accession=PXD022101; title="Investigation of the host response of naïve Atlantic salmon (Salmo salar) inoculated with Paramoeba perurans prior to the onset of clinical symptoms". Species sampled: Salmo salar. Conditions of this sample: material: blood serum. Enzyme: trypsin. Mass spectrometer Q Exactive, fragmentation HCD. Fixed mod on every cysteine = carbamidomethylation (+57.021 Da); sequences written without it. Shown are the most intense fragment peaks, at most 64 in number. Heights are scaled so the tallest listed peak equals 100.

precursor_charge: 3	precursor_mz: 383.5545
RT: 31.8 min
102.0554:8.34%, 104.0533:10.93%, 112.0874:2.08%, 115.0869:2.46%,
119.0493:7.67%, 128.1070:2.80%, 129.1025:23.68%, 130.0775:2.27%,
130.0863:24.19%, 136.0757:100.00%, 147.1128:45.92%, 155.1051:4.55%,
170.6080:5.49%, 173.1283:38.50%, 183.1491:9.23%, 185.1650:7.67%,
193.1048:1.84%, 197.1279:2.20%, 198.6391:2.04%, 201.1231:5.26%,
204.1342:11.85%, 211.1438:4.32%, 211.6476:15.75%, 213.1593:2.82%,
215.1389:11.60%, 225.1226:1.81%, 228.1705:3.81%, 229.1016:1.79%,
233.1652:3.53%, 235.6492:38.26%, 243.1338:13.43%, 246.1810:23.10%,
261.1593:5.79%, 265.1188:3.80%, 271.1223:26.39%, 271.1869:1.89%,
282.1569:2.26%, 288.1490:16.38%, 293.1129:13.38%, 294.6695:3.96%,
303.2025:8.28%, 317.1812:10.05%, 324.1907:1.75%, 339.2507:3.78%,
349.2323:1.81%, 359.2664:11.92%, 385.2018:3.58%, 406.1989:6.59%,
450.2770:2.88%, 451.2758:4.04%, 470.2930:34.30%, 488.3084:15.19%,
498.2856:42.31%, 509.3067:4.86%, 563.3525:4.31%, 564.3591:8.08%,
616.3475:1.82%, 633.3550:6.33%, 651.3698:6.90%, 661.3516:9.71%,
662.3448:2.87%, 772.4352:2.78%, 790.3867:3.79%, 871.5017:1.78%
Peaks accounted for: imm(E) = 102.0554, imm(M) = 104.0533, imm(R-NH3) = 112.0874, y1-H2O = 129.1025, y1-NH3 = 130.0863, imm(Y) = 136.0757, y1 = 147.1128, internal-PL-CO = 183.1491, internal-LV-CO = 185.1650, b3 2+ = 193.1048, internal-PL = 211.1438, internal-LV = 213.1593, internal-EL-CO = 215.1389, internal-EL-H2O = 225.1226, y2-H2O = 228.1705, y4-H2O 2+ = 235.6492, internal-EL = 243.1338, y2 = 246.1810, internal-YE-CO = 265.1188, b2-NH3 = 271.1223, b2 = 288.1490, internal-YE = 293.1129, y5-H2O 2+ = 317.1812, y3 = 359.2664, b3 = 385.2018, internal-LYE = 406.1989, y4-H2O = 470.2930, y4 = 488.3084, b4 = 498.2856, y8 2+ = 509.3067, y5-H2O = 633.3550, y5 = 651.3698, b5 = 661.3516, b6 = 790.3867
Peptide call: MRPLYELVK
Estimated confidence: 0.99
Modifications: none; Mass error: -0.6 ppm; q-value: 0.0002; Precursor neutral mass: 1147.642 Da